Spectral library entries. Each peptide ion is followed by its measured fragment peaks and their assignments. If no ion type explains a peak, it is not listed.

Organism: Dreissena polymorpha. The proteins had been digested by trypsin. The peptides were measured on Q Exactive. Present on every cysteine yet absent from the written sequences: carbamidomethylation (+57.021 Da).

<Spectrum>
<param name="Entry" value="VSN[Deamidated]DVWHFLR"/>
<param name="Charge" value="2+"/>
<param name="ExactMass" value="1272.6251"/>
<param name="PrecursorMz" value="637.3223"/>
<peaks>
<peak MZ="110.071" RelativeIntensity="29.9" assignment="Imm-H"/>
<peak MZ="112.087" RelativeIntensity="7.7" assignment="Imm-R-NH3"/>
<peak MZ="120.081" RelativeIntensity="100.0" assignment="Imm-F"/>
<peak MZ="158.092" RelativeIntensity="7.6" assignment="y1-NH3"/>
<peak MZ="159.091" RelativeIntensity="25.4" assignment="Imm-W"/>
<peak MZ="159.113" RelativeIntensity="35.2" assignment="a2"/>
<peak MZ="169.097" RelativeIntensity="7.4" assignment="b2-H2O"/>
<peak MZ="175.119" RelativeIntensity="67.1" assignment="y1"/>
<peak MZ="187.107" RelativeIntensity="24.2" assignment="b2"/>
<peak MZ="288.202" RelativeIntensity="16.0" assignment="y2"/>
<peak MZ="318.092" RelativeIntensity="18.0" assignment="internal SN[Deamidated]D"/>
<peak MZ="417.160" RelativeIntensity="6.5" assignment="b4"/>
<peak MZ="435.271" RelativeIntensity="23.3" assignment="y3"/>
<peak MZ="486.759" RelativeIntensity="6.1" assignment="y7^2+"/>
<peak MZ="544.267" RelativeIntensity="15.4" assignment="y8^2+"/>
<peak MZ="572.335" RelativeIntensity="36.7" assignment="y4"/>
<peak MZ="587.790" RelativeIntensity="7.3" assignment="y9^2+"/>
<peak MZ="758.412" RelativeIntensity="51.3" assignment="y5"/>
<peak MZ="857.476" RelativeIntensity="30.6" assignment="y6"/>
<peak MZ="972.505" RelativeIntensity="14.2" assignment="y7"/>
<peak MZ="1087.532" RelativeIntensity="21.4" assignment="y8"/>
<peak MZ="1174.569" RelativeIntensity="17.5" assignment="y9"/>
</peaks>
</Spectrum>
ID confidence: near certain

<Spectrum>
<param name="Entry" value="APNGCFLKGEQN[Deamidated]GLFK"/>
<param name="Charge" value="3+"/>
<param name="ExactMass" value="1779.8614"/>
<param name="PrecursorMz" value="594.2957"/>
<peaks>
<peak MZ="129.102" RelativeIntensity="100.0" assignment="y1-H2O"/>
<peak MZ="130.086" RelativeIntensity="24.7" assignment="y1-NH3"/>
<peak MZ="141.102" RelativeIntensity="22.9" assignment="a2"/>
<peak MZ="147.112" RelativeIntensity="27.3" assignment="y1"/>
<peak MZ="169.097" RelativeIntensity="14.3" assignment="b2"/>
<peak MZ="276.170" RelativeIntensity="5.2" assignment="y2-H2O"/>
<peak MZ="294.181" RelativeIntensity="32.2" assignment="y2"/>
<peak MZ="332.102" RelativeIntensity="11.9" assignment="internal NGC"/>
<peak MZ="365.128" RelativeIntensity="8.7" assignment="internal GCF"/>
<peak MZ="464.289" RelativeIntensity="19.2" assignment="y4"/>
<peak MZ="579.314" RelativeIntensity="5.1" assignment="y5"/>
<peak MZ="749.870" RelativeIntensity="5.4" assignment="y13^2+"/>
<peak MZ="806.897" RelativeIntensity="15.4" assignment="y14^2+"/>
<peak MZ="893.438" RelativeIntensity="46.6" assignment="y8"/>
<peak MZ="1021.531" RelativeIntensity="21.4" assignment="y9"/>
<peak MZ="1134.615" RelativeIntensity="9.8" assignment="y10"/>
</peaks>
</Spectrum>
ID confidence: near certain